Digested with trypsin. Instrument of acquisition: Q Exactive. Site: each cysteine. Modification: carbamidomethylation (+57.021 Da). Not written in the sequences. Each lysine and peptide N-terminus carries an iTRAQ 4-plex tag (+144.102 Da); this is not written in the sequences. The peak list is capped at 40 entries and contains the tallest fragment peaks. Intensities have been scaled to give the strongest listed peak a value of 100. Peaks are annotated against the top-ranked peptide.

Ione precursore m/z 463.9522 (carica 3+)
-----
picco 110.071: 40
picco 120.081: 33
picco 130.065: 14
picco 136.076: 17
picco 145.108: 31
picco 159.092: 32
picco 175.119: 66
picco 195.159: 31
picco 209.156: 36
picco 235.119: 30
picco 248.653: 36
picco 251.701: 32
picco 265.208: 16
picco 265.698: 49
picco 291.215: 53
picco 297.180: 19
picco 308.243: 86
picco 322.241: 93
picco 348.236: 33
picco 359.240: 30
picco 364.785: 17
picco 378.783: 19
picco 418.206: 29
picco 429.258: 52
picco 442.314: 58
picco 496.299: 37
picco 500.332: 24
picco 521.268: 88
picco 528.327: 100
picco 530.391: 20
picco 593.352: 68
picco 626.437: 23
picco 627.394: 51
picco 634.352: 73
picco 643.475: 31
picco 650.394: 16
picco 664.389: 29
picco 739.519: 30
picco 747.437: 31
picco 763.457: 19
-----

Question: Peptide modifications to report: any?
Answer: The answer is no.

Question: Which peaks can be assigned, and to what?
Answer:
- 175.119: y1 +R
- 359.240: y3 +AL
- 496.299: y4 +H
- 248.653: y4++
- 593.352: y5 +P
- 297.180: y5++
- 664.389: y6 +A
- 763.457: y7 +V
- 429.258: b3 +NLG
- 528.327: b4 +V
- 627.394: b5 +V
- 500.332: a4
- 110.071: immonium H
- 145.108: cleaved tag

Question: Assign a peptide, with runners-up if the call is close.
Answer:
- NLGVVVAPHALR (confident, 99%)

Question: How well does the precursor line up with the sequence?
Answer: Theory gives m/z 463.9531; the error is then -1.9 ppm.

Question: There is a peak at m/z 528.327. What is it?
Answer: It is b4 at m/z 528.327: the first 4 residues (NLGV), charge 1+.